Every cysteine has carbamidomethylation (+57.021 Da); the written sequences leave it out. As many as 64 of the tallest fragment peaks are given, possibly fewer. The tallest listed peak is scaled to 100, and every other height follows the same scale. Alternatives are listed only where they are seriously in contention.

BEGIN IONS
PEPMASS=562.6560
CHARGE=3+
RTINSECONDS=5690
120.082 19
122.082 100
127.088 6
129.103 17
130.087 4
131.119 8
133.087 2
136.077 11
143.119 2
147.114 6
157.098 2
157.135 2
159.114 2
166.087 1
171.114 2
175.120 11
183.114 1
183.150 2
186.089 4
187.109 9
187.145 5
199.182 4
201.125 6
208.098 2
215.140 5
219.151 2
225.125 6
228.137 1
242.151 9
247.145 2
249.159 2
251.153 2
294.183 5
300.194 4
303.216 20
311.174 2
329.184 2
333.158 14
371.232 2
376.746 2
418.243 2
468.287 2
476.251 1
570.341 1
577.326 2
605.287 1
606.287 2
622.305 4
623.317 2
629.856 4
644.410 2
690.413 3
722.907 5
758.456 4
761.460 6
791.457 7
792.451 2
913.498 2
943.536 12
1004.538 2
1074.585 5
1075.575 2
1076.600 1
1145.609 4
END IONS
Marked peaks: 175.120 (y1); 303.216 (y2); 418.243 (y3); 644.410 (y5); 758.456 (y6); 943.536 (y8); 1074.585 (y9); 1145.609 (y10); 629.856 (y11²⁺); 722.907 (y13²⁺); 242.151 (b2); 329.184 (b3); 225.125 (b2-NH3); 311.174 (b3-H2O); 300.194 (internal SVL); 371.232 (internal SVLA)
Peptide call: IQSVLAMGQNLIDKR, probability 99%
Modified residues: none
Elemental formula: C72H128N22O22S
Error: +9.9 ppm
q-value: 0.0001
Order not fixed by the main ion series: I1-Q2, G8-Q9

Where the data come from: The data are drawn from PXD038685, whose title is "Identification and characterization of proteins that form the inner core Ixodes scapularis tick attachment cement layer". Organisms in this study: Ixodes scapularis and Oryctolagus cuniculus. Conditions of this sample: extract: urea protein extract, trypsin digest. Digested with trypsin. Instrument of acquisition: Q Exactive HF.